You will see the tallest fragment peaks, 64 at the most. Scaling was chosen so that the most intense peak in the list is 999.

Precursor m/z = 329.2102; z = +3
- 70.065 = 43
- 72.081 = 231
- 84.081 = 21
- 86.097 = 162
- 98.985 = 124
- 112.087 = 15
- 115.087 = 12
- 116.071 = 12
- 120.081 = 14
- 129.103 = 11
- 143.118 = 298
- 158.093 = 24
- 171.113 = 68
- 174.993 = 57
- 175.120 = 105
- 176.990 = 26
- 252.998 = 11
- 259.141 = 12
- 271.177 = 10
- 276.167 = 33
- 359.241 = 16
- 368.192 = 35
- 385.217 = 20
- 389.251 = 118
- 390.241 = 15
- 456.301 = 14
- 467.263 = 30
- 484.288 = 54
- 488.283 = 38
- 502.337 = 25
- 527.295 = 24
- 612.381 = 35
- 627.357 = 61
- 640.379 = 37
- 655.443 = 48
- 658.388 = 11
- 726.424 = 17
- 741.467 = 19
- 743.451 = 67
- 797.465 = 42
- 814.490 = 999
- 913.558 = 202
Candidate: KAANVLITR
Confidence: 99%
Modified residues: none
Calculated monoisotopic mass: 984.6080 Da
Intensity explained: 28%
Organism: Homo sapiens
Stretches of unproven order: K1-A3
Peak assignments: Imm-V at 72.081, Imm-K-NH3 at 84.081, Imm-L/I at 86.097, Imm-R-NH3 at 112.087, y1-NH3 at 158.093, y1 at 175.120, y2-NH3 at 259.141, b3 at 271.177, y2 at 276.167, b4-NH3 at 368.192, b4 at 385.217, y3 at 389.251, b5-NH3 at 467.263, b5 at 484.288, y4 at 502.337

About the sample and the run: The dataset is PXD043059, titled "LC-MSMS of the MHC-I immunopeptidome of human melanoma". Organism: Homo sapiens. Sample conditions: extract: MHC class I immunoprecipitated peptides. The peptides under study were measured in the absence of a protease digestion step. MS used: orbitrap.